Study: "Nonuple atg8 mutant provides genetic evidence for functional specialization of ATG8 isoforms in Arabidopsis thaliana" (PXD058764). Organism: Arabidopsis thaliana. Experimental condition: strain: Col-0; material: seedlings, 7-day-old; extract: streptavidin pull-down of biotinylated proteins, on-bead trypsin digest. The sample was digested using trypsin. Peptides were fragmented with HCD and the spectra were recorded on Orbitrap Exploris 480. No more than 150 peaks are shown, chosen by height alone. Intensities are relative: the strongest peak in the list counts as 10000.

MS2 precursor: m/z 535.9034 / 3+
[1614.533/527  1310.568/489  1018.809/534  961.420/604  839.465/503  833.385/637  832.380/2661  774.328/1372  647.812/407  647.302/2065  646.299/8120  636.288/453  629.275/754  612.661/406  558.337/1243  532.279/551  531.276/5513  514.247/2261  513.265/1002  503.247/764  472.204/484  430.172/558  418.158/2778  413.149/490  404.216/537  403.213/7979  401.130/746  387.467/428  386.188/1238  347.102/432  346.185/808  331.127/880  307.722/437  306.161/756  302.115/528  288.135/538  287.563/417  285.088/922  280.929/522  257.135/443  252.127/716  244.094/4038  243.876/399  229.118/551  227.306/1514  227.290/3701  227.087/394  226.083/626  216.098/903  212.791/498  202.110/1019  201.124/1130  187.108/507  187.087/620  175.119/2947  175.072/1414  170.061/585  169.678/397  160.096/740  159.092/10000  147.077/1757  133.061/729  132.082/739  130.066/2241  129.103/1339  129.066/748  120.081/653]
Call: SSQDINEWDQPMR
Reliability: 99%
Mods: none | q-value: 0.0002 | Order taken from the database: Q3-D4, I5-N6
Ions assigned:
a2	147.077
immonium W	159.092
immonium W 13C	160.096
b2	175.072
y1	175.119
internal DI-28	201.124
y3^2	202.110
internal SQ	216.098
internal DI	229.118
internal QD	244.094
internal WD	302.115
y2	306.161
internal SQD	331.127
y3-17	386.188
b4-17	401.130
y3	403.213
y3 13C	404.216
b4	418.158
internal NEW	430.172
internal DINE	472.204
y4-18	513.265
y4-17	514.247
y4	531.276
y4 13C	532.279
y5-17	629.275
y5	646.299
y5 13C	647.302
b7	774.328
y6	832.380
y6 13C	833.385
y7	961.420